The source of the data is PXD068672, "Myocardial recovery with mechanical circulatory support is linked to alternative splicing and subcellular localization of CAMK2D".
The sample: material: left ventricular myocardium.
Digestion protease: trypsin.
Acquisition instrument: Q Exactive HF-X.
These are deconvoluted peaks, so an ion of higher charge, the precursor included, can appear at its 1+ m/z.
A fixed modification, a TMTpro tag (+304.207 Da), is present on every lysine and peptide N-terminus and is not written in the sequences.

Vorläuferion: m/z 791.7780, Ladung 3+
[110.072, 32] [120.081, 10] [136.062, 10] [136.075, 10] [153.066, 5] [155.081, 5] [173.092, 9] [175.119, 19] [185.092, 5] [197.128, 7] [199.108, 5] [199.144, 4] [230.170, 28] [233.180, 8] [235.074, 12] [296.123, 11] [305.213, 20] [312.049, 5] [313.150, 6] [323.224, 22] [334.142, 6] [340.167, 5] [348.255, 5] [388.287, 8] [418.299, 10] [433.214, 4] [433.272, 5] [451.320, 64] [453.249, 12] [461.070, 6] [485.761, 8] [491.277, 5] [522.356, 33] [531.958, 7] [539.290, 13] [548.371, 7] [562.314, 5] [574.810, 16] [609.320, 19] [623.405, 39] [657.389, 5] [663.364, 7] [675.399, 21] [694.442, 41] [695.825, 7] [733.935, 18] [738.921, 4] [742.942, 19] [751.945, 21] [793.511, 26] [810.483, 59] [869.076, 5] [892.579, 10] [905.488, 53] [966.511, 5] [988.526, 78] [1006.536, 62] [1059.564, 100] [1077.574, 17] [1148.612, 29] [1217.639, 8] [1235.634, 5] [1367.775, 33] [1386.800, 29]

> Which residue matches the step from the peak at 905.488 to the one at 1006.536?
Subtraction gives 101.048, which matches the residue mass of threonine (T) (101.048).

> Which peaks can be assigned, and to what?
451.320 (y1 +K), 522.356 (y2 +A), 623.405 (y3 +T), 694.442 (y4 +A), 793.511 (y5 +V), 892.579 (y6 +V), 433.272 (b1 +Q), 562.314 (b2 +E), 663.364 (b3 +T), 905.488 (b5 +EI), 1006.536 (b6 +T), 1077.574 (b7 +A), 1148.612 (b8 +A), 1235.634 (b9 +S), 675.399 (y11-18^2), 988.526 (b6-18), 1059.564 (b7-18), 1217.639 (b9-18), 155.081 (internal-TA-18), 173.092 (internal-TA), 199.144 (internal-VV), 235.074 (internal-SM[+15.9949]), 334.142 (internal-SM[+15.9949]V), 433.214 (internal-SM[+15.9949]VV), 305.213 (intact tag)

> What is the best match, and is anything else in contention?
QETEITAASM[+15.9949]VVVATAK, 99%

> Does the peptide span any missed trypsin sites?
Missed sites: 0.